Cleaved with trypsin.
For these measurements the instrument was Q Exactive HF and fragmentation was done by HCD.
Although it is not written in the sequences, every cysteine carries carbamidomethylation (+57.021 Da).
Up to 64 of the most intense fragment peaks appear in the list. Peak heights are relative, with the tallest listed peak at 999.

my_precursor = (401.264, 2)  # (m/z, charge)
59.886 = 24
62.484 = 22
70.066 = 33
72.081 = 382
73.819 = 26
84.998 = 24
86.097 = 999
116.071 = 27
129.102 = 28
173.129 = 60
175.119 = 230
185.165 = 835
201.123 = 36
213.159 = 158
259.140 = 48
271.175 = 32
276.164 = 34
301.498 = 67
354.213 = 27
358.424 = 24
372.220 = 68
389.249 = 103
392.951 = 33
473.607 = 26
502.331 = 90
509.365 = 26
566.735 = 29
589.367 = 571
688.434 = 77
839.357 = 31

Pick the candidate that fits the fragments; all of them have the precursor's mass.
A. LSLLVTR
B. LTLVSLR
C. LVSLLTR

Chosen: C (LVSLLTR). b and y ions that find a matching peak: 4 for A, 2 for B and 7 for C.

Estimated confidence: confident
Identified fragments: 86.10 [immonium L/I], 185.17 [a2], 589.37 [y5], 72.08 [immonium V], 175.12 [y1], 213.16 [b2], 389.25 [y3], 502.33 [y4], 688.43 [y6], 372.22 [y3-NH3], 173.13 [int SL-CO], 259.14 [y2-NH3], 201.12 [int SL], 276.16 [y2]